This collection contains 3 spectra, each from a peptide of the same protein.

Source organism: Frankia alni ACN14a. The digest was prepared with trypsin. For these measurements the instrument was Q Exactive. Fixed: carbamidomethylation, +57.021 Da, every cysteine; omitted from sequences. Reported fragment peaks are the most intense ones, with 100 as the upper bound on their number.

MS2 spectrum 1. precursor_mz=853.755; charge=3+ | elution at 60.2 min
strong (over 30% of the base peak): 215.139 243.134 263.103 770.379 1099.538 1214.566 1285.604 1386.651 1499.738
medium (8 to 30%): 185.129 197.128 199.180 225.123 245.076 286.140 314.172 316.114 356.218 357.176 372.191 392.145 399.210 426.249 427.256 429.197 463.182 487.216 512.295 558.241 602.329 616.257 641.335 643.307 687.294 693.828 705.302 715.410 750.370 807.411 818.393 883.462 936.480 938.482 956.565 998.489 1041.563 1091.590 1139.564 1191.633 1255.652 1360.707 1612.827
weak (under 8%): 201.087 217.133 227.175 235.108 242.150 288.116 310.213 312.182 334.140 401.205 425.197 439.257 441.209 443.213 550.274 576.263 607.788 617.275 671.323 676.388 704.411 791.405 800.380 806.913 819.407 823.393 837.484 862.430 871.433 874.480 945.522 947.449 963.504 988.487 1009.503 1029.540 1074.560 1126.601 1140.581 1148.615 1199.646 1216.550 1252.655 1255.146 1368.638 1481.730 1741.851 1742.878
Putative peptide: ELFDEALEILTADTDIEEISHR (near certain)
Annotated peaks:
312.182	y2
399.210	y3
512.295	y4
641.335	y5
770.379	y6
883.462	y7
998.489	y8
1099.538	y9
550.274	y9^2+
1214.566	y10
607.788	y10^2+
1285.604	y11
643.307	y11^2+
1386.651	y12
693.828	y12^2+
1499.738	y13
750.370	y13^2+
1612.827	y14
806.913	y14^2+
1741.851	y15
871.433	y15^2+
963.504	y17^2+
243.134	b2
705.302	b6
818.393	b7
947.449	b8
1368.638	y12-18
1481.730	y13-18
862.430	y15-18^2+
225.123	b2-18
372.191	b3-18
487.216	b4-18
616.257	b5-18
687.294	b6-18
800.380	b7-18
215.139	a2
185.129	int(AL)
199.180	int(IL-28)
201.087	int(EA)
227.175	int(IL)
235.108	int(FD-28)
245.076	int(DE)
263.103	int(FD)
314.172	int(EAL)
316.114	int(DEA)
356.218	int(LEI)
392.145	int(FDE)
401.205	int(LTAD)
427.256	int(ALEI)
429.197	int(DEAL)
443.213	int(EALE)
463.182	int(FDEA)
807.411	y14^2+ isotope

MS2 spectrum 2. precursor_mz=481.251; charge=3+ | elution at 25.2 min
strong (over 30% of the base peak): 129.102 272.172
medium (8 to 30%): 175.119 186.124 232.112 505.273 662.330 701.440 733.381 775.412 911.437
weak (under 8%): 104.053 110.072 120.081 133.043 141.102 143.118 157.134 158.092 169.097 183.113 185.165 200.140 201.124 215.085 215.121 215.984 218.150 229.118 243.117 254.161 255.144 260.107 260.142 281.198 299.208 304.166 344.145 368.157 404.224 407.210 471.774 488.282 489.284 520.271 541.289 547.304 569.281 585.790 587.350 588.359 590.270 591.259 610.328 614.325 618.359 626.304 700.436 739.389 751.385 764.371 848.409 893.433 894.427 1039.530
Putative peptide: MKFGVQHGIGDPR (near certain)
Annotated peaks:
175.119	y1
272.172	y2
614.325	y6
751.385	y7
260.142	b2
407.210	b3
585.790	b11^2+
158.092	y1-17
254.161	y2-18
255.144	y2-17
733.381	y7-18
243.117	b2-17
304.166	int(FGV)
104.053	imm M
110.072	imm H
120.081	imm F
Probable second peptide in the scan: GKLDGIAMR [z=2] - b2 186.124, b3 299.208, y5 547.304, y6 662.330, y7 775.412

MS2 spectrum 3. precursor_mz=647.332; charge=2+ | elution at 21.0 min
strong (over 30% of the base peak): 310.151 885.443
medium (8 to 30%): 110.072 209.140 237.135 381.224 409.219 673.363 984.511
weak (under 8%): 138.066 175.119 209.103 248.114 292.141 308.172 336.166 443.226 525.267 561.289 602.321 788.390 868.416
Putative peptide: TAHVPDAAAVGER (near certain)
Annotated peaks:
175.119	y1
602.321	y6
673.363	y7
788.390	y8
885.443	y9
443.226	y9^2+
984.511	y10
561.289	y11^2+
310.151	b3
409.219	b4
868.416	y9-17
292.141	b3-18
381.224	a4
209.103	int(AH)
209.140	int(HV-28)
237.135	int(HV)
308.172	int(AHV)
525.267	int(PDAAAV)
110.072	imm H

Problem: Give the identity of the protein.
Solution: Dehydrogenase (FRAAL2449, Q0RMZ8).

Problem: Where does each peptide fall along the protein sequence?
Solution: MKFGVQHGIGDPR (1-13), ELFDEALEILTADTDIEEISHR (133-154), TAHVPDAAAVGER (212-224).

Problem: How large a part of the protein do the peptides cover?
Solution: 48 of 307 residues, which is 16%.